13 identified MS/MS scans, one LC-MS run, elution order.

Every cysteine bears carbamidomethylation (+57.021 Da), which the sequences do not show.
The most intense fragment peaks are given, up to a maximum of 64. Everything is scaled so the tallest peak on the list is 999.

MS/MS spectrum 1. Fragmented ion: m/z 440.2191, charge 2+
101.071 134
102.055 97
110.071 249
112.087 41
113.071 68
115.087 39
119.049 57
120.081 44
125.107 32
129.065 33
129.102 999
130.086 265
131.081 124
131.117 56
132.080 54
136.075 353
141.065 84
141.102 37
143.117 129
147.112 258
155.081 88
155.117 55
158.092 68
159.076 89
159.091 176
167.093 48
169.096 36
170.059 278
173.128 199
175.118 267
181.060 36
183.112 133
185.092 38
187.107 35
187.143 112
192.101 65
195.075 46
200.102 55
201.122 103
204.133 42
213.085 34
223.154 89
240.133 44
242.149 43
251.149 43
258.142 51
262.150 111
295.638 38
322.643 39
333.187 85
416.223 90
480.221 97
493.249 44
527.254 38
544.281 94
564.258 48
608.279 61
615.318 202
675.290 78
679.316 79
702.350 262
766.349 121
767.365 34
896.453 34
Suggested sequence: LSAQM(ox)ASR (prob. 99%)
Annotated peaks: 175.118 is y1, 262.150 is y2, 333.187 is y3, 480.221 is y4, 608.279 is y5, 679.316 is y6, 766.349 is y7, 201.122 is b2, 158.092 is y1-NH3, 416.223 is y4-CH4SO, 544.281 is y5-CH4SO, 295.638 is y5-H2O++, 615.318 is y6-CH4SO, 702.350 is y7-CH4SO, 183.112 is b2-H2O, 173.128 is a2, 101.071 is imm Q, 112.087 is imm R-NH3

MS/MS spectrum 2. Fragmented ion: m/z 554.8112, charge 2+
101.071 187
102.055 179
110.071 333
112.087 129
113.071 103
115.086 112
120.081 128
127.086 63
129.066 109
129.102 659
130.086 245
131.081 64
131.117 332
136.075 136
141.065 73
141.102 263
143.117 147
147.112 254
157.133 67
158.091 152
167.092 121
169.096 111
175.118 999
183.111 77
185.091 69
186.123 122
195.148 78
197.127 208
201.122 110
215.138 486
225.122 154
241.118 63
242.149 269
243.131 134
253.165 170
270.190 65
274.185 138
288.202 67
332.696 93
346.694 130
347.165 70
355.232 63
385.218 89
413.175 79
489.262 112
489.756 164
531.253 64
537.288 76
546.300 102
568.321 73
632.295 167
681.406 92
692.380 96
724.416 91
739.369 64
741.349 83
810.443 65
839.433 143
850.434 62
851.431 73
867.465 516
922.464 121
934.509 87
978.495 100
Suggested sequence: LRDVAHIER (prob. 95%)
Annotated peaks: 175.118 is y1, 839.433 is y7, 270.190 is b2, 385.218 is b3, 692.380 is b6, 346.694 is b6++, 934.509 is b8, 158.091 is y1-NH3, 489.262 is y8-H2O++, 489.756 is y8-NH3++, 253.165 is b2-NH3, 546.300 is prec-NH3++, 102.055 is imm E, 110.071 is imm H, 112.087 is imm R-NH3

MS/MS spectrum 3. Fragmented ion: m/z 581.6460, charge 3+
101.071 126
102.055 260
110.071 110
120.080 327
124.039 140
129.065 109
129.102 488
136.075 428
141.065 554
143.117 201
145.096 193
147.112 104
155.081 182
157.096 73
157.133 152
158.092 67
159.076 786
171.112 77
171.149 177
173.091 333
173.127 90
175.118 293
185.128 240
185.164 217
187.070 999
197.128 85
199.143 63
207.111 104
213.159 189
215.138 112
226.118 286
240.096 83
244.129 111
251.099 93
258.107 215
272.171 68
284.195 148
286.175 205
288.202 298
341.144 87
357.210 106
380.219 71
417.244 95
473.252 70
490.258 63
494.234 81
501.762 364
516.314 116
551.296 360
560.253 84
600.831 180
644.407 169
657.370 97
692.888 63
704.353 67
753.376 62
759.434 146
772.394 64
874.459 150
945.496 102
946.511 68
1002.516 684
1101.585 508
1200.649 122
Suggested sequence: GEATALVVGADDKVELR (prob. 99%)
Annotated peaks: 175.118 is y1, 288.202 is y2, 417.244 is y3, 516.314 is y4, 644.407 is y5, 759.434 is y6, 380.219 is y6++, 874.459 is y7, 945.496 is y8, 473.252 is y8++, 1002.516 is y9, 501.762 is y9++, 1101.585 is y10, 551.296 is y10++, 1200.649 is y11, 600.831 is y11++, 657.370 is y12++, 692.888 is y13++, 187.070 is b2, 258.107 is b3, 158.092 is y1-NH3, 240.096 is b3-H2O, 341.144 is b4-H2O, 159.076 is a2, 101.071 is int(GA-CO), 129.065 is int(GA), 129.102 is int(VG-CO), 145.096 is int(AT-CO), 155.081 is int(AT-H2O), 157.096 is int(VG), 157.133 is int(AL-CO), 171.149 is int(VV-CO), 173.091 is int(AT), 185.128 is int(AL), 185.164 is int(LV-CO), 199.143 is int(VV), 213.159 is int(LV), 244.129 is int(DK), 284.195 is int(ALV), 286.175 is int(TAL), 357.210 is int(KVE), 102.055 is imm E

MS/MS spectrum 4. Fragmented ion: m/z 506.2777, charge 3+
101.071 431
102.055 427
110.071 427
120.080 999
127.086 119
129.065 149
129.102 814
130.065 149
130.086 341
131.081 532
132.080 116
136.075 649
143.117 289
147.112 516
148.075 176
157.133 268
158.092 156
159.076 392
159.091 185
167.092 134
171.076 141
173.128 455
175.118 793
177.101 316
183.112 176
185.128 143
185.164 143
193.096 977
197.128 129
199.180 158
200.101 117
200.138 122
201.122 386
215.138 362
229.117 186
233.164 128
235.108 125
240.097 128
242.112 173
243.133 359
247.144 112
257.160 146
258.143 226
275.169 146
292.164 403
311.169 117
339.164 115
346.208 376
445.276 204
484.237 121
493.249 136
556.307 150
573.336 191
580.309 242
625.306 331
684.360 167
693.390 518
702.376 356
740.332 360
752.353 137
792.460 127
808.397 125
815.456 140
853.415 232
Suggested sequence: IETSALSLEQVAQK (prob. 99%)
Annotated peaks: 147.112 is y1, 275.169 is y2, 346.208 is y3, 445.276 is y4, 573.336 is y5, 243.133 is b2, 702.376 is b7, 815.456 is b8, 129.102 is y1-H2O, 130.086 is y1-NH3, 257.160 is y2-H2O, 258.143 is y2-NH3, 556.307 is y5-NH3, 484.237 is b5-H2O, 684.360 is b7-H2O, 215.138 is a2, 101.071 is imm Q, 102.055 is imm E

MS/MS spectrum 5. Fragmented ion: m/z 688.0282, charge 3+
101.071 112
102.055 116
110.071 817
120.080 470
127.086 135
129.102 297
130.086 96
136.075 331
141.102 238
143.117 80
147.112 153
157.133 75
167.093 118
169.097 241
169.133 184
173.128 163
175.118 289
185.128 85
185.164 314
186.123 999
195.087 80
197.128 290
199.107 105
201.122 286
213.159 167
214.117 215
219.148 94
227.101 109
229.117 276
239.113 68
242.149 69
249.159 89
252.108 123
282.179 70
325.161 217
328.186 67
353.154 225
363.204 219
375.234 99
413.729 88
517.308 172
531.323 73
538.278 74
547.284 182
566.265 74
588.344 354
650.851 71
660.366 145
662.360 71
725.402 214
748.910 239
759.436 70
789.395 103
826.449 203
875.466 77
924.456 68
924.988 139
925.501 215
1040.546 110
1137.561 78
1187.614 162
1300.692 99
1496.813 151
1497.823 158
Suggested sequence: NVTGGHPVIFDVTHALQTR (prob. 99%)
Annotated peaks: 175.118 is y1, 517.308 is y4, 588.344 is y5, 725.402 is y6, 363.204 is y6++, 826.449 is y7, 413.729 is y7++, 1040.546 is y9, 1187.614 is y10, 1300.692 is y11, 650.851 is y11++, 1496.813 is y13, 748.910 is y13++, 924.988 is y17++, 214.117 is b2, 566.265 is b6, 875.466 is b9, 1137.561 is b11, 186.123 is a2, 157.133 is int(AL-CO), 167.093 is int(GH-CO), 169.133 is int(PV-CO), 173.128 is int(VT-CO), 185.128 is int(AL), 185.164 is int(VI-CO), 195.087 is int(GH), 197.128 is int(PV), 201.122 is int(VT), 213.159 is int(VI), 239.113 is int(TH), 242.149 is int(LQ), 252.108 is int(GGH), 353.154 is int(TGGH), 101.071 is imm Q, 110.071 is imm H, 120.080 is imm F, 1497.823 is y13 isotope

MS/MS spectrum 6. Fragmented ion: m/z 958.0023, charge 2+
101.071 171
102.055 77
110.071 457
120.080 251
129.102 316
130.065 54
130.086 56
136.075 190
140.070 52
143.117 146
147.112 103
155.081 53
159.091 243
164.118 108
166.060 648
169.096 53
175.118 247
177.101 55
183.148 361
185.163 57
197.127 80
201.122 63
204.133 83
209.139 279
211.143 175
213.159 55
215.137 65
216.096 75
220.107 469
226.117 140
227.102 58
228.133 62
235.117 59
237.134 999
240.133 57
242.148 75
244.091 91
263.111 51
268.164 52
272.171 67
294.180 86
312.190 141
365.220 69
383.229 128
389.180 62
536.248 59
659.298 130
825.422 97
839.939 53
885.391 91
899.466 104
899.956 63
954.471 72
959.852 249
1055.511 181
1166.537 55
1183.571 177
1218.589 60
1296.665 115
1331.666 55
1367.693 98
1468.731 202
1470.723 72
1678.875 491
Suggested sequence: VHPITALQTEYSLWTR (prob. 99%)
Annotated peaks: 175.118 is y1, 825.422 is y6, 954.471 is y7, 1055.511 is y8, 1183.571 is y9, 1296.665 is y10, 1367.693 is y11, 1468.731 is y12, 1678.875 is y14, 839.939 is y14++, 237.134 is b2, 1166.537 is y9-NH3, 899.466 is y15-H2O++, 899.956 is y15-NH3++, 209.139 is a2, 183.148 is int(PI-CO), 197.127 is int(IT-H2O), 201.122 is int(SL), 211.143 is int(PI), 215.137 is int(IT), 235.117 is int(HP), 242.148 is int(LQ), 294.180 is int(PIT-H2O), 312.190 is int(PIT), 383.229 is int(PITA), 101.071 is imm Q, 102.055 is imm E, 110.071 is imm H, 136.075 is imm Y, 159.091 is imm W

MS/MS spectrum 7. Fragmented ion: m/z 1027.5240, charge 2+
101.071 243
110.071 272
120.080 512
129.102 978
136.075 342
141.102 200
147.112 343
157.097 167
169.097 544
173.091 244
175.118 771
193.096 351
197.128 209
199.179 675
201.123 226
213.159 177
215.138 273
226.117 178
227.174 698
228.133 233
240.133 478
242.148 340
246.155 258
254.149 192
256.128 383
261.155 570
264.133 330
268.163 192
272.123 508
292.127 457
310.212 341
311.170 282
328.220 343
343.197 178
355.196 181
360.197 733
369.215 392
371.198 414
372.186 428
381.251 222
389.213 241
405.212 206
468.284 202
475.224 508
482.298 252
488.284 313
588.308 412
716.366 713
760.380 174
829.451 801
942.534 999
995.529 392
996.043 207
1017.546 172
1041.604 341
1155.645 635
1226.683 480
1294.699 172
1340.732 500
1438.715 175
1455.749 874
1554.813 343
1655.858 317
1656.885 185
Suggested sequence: GVDVLEM(ox)HNLLTDIVQNK (prob. 90%)
Annotated peaks: 147.112 is y1, 261.155 is y2, 389.213 is y3, 488.284 is y4, 1294.699 is y11, 157.097 is b2, 272.123 is b3, 372.186 is y3-NH3, 129.102 is a2, 995.529 is prec-CH4SO++, 101.071 is imm Q, 110.071 is imm H

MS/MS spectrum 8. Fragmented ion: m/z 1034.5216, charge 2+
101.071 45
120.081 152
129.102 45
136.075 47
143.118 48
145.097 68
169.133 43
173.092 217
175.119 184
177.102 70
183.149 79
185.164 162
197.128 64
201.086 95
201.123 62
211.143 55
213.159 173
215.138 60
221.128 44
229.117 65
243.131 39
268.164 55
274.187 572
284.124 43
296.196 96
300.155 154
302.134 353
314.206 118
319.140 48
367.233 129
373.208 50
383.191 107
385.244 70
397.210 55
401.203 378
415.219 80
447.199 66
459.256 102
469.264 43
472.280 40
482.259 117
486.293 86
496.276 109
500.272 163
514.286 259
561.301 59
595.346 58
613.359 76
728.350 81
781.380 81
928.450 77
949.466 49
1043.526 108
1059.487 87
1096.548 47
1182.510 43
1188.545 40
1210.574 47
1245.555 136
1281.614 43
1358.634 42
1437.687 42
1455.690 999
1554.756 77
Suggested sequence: VITAEVPLGEMFGYATDVR (prob. 99%)
Annotated peaks: 175.119 is y1, 274.187 is y2, 561.301 is y5, 781.380 is y7, 928.450 is y8, 1059.487 is y9, 1188.545 is y10, 1245.555 is y11, 1358.634 is y12, 1455.690 is y13, 728.350 is y13++, 1554.756 is y14, 213.159 is b2, 314.206 is b3, 385.244 is b4, 514.286 is b5, 613.359 is b6, 1437.687 is y13-H2O, 296.196 is b3-H2O, 367.233 is b4-H2O, 496.276 is b5-H2O, 595.346 is b6-H2O, 185.164 is a2, 486.293 is a5, 145.097 is int(TA-CO), 169.133 is int(VP-CO), 173.092 is int(TA), 183.149 is int(PL-CO), 197.128 is int(VP), 201.086 is int(AE), 201.123 is int(EV-CO), 211.143 is int(PL), 215.138 is int(IT), 229.117 is int(EV), 268.164 is int(PLG), 284.124 is int(TAE-H2O), 300.155 is int(AEV), 302.134 is int(TAE), 397.210 is int(AEVP), 401.203 is int(TAEV), 415.219 is int(ITAE), 120.081 is imm F, 136.075 is imm Y

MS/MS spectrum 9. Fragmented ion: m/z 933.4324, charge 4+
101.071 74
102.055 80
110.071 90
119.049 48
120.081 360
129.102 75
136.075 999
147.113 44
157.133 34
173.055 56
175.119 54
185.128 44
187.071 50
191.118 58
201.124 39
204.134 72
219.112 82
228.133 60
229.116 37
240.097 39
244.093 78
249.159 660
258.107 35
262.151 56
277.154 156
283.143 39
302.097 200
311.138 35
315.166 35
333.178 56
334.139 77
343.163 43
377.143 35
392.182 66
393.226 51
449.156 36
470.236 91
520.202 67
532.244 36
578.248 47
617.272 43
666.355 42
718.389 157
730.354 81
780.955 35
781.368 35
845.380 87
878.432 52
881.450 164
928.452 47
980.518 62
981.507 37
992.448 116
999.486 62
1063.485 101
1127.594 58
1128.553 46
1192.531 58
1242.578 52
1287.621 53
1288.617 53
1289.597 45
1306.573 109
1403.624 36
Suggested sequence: YLDGEFALNDFITHTM(ox)GLEQINEAFDLM(ox)HEGK (prob. 90%)
Annotated peaks: 147.113 is y1, 204.134 is y2, 333.178 is y3, 470.236 is y4, 617.272 is y5, 730.354 is y6, 845.380 is y7, 992.448 is y8, 1063.485 is y9, 532.244 is y9++, 1192.531 is y10, 1306.573 is y11, 277.154 is b2, 392.182 is b3, 578.248 is b5, 129.102 is y1-H2O, 315.166 is y3-H2O, 666.355 is y6-CH4SO, 928.452 is y8-CH4SO, 999.486 is y9-CH4SO, 1242.578 is y11-CH4SO, 249.159 is a2, 157.133 is int(AL-CO), 173.055 is int(DG), 185.128 is int(AL), 187.071 is int(GE), 191.118 is int(FA-CO), 201.124 is int(LD-CO), 219.112 is int(FA), 228.133 is int(LN), 229.116 is int(LD), 240.097 is int(EQ-H2O), 244.093 is int(NE), 258.107 is int(EQ), 302.097 is int(DGE), 334.139 is int(GEF), 343.163 is int(LND), 377.143 is int(NDF), 101.071 is imm Q, 102.055 is imm E, 110.071 is imm H, 120.081 is imm F, 136.075 is imm Y

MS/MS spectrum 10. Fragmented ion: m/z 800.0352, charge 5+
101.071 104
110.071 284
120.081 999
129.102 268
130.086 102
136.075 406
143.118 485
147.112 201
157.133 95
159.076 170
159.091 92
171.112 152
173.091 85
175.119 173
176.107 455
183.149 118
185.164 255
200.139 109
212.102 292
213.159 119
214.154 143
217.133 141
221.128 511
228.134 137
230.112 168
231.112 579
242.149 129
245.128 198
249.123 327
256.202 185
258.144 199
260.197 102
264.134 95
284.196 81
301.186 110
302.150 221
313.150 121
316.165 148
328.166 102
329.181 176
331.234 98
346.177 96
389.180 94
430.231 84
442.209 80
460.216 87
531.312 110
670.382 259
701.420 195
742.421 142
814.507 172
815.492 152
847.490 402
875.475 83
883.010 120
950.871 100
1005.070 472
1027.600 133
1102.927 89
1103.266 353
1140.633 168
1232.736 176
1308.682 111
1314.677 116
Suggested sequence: FTASAVINDEVLQGIKDSVPFAPLHNPAHLIGIAEALK (prob. 90%)
Annotated peaks: 147.112 is y1, 260.197 is y2, 331.234 is y3, 531.312 is y5, 701.420 is y7, 814.507 is y8, 1232.736 is y12, 742.421 is y14++, 847.490 is y16++, 883.010 is y17++, 1005.070 is y19++, 670.382 is y19+++, 1102.927 is y31+++, 1140.633 is y32+++, 249.123 is b2, 129.102 is y1-H2O, 130.086 is y1-NH3, 231.112 is b2-H2O, 302.150 is b3-H2O, 389.180 is b4-H2O, 460.216 is b5-H2O, 221.128 is a2, 143.118 is int(AV-CO), 159.076 is int(AS), 171.112 is int(AV), 173.091 is int(TA), 185.164 is int(VI-CO), 200.139 is int(IN-CO), 212.102 is int(NP), 213.159 is int(VI), 214.154 is int(LQ-CO), 217.133 is int(PF-CO), 228.134 is int(IN), 230.112 is int(ASA), 242.149 is int(LQ), 245.128 is int(PF), 258.144 is int(SAV), 284.196 is int(AVI), 316.165 is int(PFA), 329.181 is int(ASAV), 430.231 is int(KDSV), 101.071 is imm Q, 110.071 is imm H, 120.081 is imm F

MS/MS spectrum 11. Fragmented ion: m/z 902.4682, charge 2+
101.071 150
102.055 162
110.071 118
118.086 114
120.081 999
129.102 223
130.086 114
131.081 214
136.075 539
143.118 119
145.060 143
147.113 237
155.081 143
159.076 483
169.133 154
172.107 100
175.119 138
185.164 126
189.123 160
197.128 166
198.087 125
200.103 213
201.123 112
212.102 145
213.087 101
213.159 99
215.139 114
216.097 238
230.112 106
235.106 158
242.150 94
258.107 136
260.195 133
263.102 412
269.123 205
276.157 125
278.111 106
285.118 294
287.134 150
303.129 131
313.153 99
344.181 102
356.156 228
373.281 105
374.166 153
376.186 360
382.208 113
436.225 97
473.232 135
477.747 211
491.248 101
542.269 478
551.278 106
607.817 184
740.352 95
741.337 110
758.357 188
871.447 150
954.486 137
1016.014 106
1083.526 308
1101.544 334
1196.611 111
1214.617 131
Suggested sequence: QASITQELTEIVSGASAV (prob. 99%)
Annotated peaks: 118.086 is y1, 189.123 is y2, 276.157 is y3, 491.248 is y6, 200.103 is b2, 287.134 is b3, 758.357 is b7, 871.447 is b8, 1101.544 is b10, 1214.617 is b11, 473.232 is y6-H2O, 269.123 is b3-H2O, 382.208 is b4-H2O, 740.352 is b7-H2O, 741.337 is b7-NH3, 954.486 is b9-H2O, 1083.526 is b10-H2O, 1196.611 is b11-H2O, 101.071 is a1, 172.107 is a2, 198.087 is int(SGA-H2O), 212.102 is int(ASA-H2O), 216.097 is int(SGA), 230.112 is int(ASA), 303.129 is int(SGAS), 344.181 is int(ELT), 102.055 is imm E

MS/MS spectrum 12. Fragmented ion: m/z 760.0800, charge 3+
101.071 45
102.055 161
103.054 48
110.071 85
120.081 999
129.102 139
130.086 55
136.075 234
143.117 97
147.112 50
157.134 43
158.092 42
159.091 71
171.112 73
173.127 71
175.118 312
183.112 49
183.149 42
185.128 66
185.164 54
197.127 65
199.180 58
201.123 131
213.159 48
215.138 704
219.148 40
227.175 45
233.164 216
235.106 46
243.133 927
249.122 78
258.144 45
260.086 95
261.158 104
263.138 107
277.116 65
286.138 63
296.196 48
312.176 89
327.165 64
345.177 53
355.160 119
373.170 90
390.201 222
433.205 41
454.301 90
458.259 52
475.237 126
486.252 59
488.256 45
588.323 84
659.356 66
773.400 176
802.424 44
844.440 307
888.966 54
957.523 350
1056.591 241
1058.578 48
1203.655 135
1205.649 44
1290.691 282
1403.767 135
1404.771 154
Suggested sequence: LEFLGDSILSFVIANALYHR (prob. 99%)
Annotated peaks: 175.118 is y1, 312.176 is y2, 475.237 is y3, 588.323 is y4, 659.356 is y5, 773.400 is y6, 844.440 is y7, 957.523 is y8, 1056.591 is y9, 1203.655 is y10, 1290.691 is y11, 1403.767 is y12, 243.133 is b2, 390.201 is b3, 158.092 is y1-NH3, 215.138 is a2, 143.117 is int(LG-CO), 157.134 is int(IA-CO), 171.112 is int(LG), 173.127 is int(SI-CO), 183.112 is int(SI-H2O), 185.128 is int(IA), 185.164 is int(VI-CO), 199.180 is int(IL-CO), 201.123 is int(SI), 213.159 is int(VI), 227.175 is int(IL), 233.164 is int(FL-CO), 235.106 is int(SF), 249.122 is int(EF-CO), 260.086 is int(GDS), 261.158 is int(FL), 277.116 is int(EF), 286.138 is int(LGD), 373.170 is int(LGDS), 433.205 is int(FLGD), 102.055 is imm E, 110.071 is imm H, 120.081 is imm F, 136.075 is imm Y, 1404.771 is y12 isotope

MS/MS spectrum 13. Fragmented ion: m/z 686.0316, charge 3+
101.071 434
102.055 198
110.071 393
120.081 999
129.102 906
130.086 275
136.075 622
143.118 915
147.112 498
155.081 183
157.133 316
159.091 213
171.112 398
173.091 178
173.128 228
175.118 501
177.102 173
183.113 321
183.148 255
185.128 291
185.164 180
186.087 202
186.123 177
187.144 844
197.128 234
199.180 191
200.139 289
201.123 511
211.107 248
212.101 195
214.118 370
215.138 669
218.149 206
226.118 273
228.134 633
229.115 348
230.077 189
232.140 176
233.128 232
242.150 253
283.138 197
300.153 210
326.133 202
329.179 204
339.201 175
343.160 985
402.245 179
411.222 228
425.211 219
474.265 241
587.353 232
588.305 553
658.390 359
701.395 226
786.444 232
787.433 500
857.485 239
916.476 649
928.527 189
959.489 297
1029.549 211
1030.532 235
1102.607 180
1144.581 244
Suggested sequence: TLATAAGAIAGGAAGNSIGEVAGR (prob. 90%)
Annotated peaks: 175.118 is y1, 232.140 is y2, 402.245 is y4, 588.305 is y6, 701.395 is y7, 959.489 is y10, 1030.532 is y11, 215.138 is b2, 197.128 is b2-H2O, 187.144 is a2, 102.055 is imm E

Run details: Protease for the digest: trypsin. MS/MS on Q Exactive HF, fragmentation by HCD.